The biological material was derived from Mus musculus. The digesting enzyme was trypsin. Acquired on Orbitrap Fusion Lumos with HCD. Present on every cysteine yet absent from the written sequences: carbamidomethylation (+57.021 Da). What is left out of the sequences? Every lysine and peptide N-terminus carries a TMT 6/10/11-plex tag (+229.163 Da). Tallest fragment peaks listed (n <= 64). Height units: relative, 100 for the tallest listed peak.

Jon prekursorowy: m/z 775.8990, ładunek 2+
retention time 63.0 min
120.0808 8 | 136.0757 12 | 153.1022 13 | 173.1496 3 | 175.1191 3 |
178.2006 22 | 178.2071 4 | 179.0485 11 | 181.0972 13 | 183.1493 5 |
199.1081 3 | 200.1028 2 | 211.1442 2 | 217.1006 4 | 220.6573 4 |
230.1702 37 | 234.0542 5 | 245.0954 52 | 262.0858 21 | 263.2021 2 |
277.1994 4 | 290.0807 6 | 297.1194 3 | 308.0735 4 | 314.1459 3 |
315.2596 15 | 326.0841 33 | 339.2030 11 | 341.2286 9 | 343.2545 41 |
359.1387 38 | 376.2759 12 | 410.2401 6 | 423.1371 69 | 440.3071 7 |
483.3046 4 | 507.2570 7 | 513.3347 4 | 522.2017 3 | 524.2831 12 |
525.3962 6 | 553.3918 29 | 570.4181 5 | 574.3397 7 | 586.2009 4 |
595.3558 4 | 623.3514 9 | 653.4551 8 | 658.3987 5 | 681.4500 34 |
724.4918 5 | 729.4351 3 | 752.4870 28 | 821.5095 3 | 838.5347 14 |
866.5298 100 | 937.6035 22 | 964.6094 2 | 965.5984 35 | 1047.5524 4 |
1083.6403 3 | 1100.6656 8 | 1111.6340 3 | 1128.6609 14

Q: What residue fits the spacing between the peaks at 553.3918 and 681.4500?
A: The gap is 128.0582, which matches glutamine (Q), residue mass 128.0586.

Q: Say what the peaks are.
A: 179.0485: y1 +C, 326.0841: y2 +M[Oxidation], 423.1371: y3 +P, 586.2009: y4 +Y, 343.2545: b1 +L, 440.3071: b2 +P, 553.3918: b3 +L, 681.4500: b4 +Q, 752.4870: b5 +A, 866.5298: b6 +N, 965.5984: b7 +V, 1128.6609: b8 +Y, 262.0858: y2-CH4SO, 308.0735: y2-H2O, 359.1387: y3-CH4SO, 522.2017: y4-CH4SO, 1111.6340: b8-NH3, 315.2596: a1, 525.3962: a3, 653.4551: a4, 724.4918: a5, 838.5347: a6, 937.6035: a7, 1100.6656: a8, 183.1493: int. PL-CO, 200.1028: int. QA, 211.1442: int. PL, 217.1006: int. PM[Oxidation]-CO, 245.0954: int. PM[Oxidation], 314.1459: int. QAN, 339.2030: int. PLQ, 410.2401: int. PLQA, 524.2831: int. PLQAN, 623.3514: int. PLQANV, 136.0757: imm(Y), 230.1702: intact tag

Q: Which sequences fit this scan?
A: LPLQANVYPM[Oxidation]C
Confidence: 99%

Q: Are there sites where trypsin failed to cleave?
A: None.

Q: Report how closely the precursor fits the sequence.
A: The theoretical m/z is 775.8991, which gives an error of -0.1 ppm.